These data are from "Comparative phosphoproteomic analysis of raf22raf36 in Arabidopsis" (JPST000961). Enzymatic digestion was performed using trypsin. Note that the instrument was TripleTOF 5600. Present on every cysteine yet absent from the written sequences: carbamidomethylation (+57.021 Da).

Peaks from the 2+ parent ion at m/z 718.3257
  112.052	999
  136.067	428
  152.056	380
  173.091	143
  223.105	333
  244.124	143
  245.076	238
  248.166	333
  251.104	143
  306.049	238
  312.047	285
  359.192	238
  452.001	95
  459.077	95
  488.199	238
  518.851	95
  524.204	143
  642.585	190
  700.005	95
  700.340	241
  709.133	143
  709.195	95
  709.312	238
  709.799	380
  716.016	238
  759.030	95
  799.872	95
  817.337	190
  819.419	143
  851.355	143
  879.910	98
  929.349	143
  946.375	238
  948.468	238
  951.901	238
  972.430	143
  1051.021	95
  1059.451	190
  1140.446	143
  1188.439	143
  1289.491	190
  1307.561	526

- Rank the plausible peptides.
  1. KDEDEAEEIETK	99%

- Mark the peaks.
  248.166 = y2, 359.192 = y3-H2O, 488.199 = b4, 709.312 = precursor-H2O++, 709.799 = precursor-NH3++, 817.337 = b7, 819.419 = y7, 929.349 = b8-NH3, 946.375 = b8, 948.468 = y8, 1059.451 = b9, 1307.561 = y11

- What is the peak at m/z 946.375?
  The peak at m/z 946.375 is assigned to b8, which represents the first 8 residues (KDEDEAEE), charge 1+.

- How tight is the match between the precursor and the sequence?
  Against the calculated m/z of 718.3254, the error is +0.5 ppm.